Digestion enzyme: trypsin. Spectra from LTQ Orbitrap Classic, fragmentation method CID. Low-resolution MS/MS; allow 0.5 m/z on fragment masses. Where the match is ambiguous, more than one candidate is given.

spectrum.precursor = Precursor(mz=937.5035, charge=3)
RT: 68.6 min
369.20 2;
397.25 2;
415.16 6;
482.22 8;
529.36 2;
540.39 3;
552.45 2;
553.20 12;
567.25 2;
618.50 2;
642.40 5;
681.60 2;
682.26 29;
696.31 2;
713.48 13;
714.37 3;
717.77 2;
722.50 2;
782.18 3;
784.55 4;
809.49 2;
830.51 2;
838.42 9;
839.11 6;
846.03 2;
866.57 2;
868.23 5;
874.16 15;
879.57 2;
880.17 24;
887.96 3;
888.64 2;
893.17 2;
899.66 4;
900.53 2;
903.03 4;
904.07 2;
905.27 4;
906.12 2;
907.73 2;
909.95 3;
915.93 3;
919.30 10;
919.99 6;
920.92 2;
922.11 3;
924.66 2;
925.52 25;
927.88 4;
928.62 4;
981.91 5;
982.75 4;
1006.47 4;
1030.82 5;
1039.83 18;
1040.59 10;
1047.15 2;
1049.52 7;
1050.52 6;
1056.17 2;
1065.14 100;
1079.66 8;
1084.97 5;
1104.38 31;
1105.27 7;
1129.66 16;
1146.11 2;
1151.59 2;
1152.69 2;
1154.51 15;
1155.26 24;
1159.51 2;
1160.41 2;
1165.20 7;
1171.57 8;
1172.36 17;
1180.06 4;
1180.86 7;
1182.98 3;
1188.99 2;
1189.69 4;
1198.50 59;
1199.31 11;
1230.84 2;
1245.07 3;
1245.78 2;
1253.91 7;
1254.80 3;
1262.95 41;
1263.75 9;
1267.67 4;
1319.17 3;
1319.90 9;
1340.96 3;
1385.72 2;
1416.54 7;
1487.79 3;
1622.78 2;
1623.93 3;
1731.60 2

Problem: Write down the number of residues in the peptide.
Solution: Number of residues: 27.

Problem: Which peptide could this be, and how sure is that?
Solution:
1. [Gln->pyro-Glu]-QQELAEPQVEAPVEVTPVVAAPVTTPK (99%)

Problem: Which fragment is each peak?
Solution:
  642.40 y6
  713.48 y7
  784.55 y8
  1079.66 y11
  1180.86 y12
  838.42 y17^2
  903.03 y18^2
  1065.14 y21^2
  1129.66 y22^2
  1165.20 y23^2
  369.20 b3
  482.22 b4
  553.20 b5
  682.26 b6
  1006.47 b9
  1049.52 b20^2
  714.37 y7 M+1

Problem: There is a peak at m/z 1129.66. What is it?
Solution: m/z 1129.66, ion y22^2, the last 22 residues (EPQVEAPVEVTPVVAAPVTTPK), charge 2+.

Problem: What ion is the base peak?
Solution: At m/z 1065.14 the ion is y21^2, which denotes the last 21 residues (PQVEAPVEVTPVVAAPVTTPK), charge 2+.